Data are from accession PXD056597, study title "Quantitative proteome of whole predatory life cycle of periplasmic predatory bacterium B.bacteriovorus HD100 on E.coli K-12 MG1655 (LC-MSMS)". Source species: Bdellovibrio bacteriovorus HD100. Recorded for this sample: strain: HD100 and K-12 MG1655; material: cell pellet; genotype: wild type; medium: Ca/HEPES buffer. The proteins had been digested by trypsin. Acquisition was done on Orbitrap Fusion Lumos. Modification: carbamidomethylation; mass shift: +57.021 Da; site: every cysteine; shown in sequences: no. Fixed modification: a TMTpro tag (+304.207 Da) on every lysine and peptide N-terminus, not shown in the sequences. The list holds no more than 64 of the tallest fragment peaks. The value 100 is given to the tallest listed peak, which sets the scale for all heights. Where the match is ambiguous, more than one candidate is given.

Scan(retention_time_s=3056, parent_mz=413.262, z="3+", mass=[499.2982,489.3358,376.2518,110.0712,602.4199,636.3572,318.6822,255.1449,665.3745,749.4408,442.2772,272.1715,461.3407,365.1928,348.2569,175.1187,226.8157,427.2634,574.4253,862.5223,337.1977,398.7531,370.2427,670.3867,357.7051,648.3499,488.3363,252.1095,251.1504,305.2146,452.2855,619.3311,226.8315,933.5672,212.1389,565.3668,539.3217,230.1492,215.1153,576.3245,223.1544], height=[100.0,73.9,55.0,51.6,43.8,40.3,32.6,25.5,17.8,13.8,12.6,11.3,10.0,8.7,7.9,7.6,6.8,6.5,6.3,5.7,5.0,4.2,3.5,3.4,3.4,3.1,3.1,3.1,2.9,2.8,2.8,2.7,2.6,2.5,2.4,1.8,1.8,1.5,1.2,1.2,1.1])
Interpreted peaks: H immonium at 110.0712; y1 at 175.1187; int LH-CO at 223.1544; int LH at 251.1504; int HGG at 252.1095; y2-NH3 at 255.1449; y2 at 272.1715; intact tag at 305.2146; y6^2 at 318.6822; a1 at 348.2569; int LHGG at 365.1928; b4^2 at 370.2427; b1 at 376.2518; b5^2 at 398.7531; b6^2 at 427.2634; y4 at 442.2772; a2 at 461.3407; b2 at 489.3358; y5 at 499.2982; a3 at 574.4253; b3 at 602.4199; y6-NH3 at 619.3311; y6 at 636.3572; y7 at 749.4408; y8 at 862.5223
Call: AILHGGIPR, firm, 99%
Monoisotopic mass: 1236.7627 Da
Matched intensity: 90%
Order not shown by the fragments: none